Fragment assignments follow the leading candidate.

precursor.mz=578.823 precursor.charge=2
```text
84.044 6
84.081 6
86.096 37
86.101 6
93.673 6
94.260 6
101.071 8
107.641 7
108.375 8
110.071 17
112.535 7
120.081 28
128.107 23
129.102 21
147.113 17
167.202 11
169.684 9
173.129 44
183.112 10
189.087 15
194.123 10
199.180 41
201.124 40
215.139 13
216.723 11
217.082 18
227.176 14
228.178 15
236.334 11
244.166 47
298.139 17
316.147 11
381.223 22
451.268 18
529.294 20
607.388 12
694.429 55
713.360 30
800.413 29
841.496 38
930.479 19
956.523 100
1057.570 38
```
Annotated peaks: 956.523: y8; 694.429: y6; 244.166: y2; 173.129: a2; 199.180: int. LL-CO; 201.124: b2; 841.496: y7; 1057.570: y9; 86.096: immonium L/I; 120.081: immonium F; 381.223: y3; 129.102: y1-H2O; 529.294: y9++; 451.268: int. SLLH; 217.082: int. TD; 147.113: y1; 110.071: immonium H; 298.139: b3-H2O; 189.087: int. TD-CO; 227.176: int. LL; 607.388: y5; 316.147: b3; 183.112: b2-H2O; 84.081: immonium K-NH3
Putative peptide: VTDFSLLHPK
Confidence: 99%
Modifications: none
Molecular formula: C54H85N13O15
Monoisotopic mass: 1155.6288 Da
Intensity explained: 75%
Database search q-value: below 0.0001
Protein match: RNA recognition motif-containing protein (TGME49_218600, S8G8S2)
Order taken from the database: none

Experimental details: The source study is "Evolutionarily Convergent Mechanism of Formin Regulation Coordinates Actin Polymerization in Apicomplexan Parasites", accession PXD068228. Species sampled: Toxoplasma gondii ME49. Sample conditions: strain: ME49; extract: in-gel tryptic digest. Proteins were subjected to digestion with trypsin. MS used: Orbitrap Eclipse.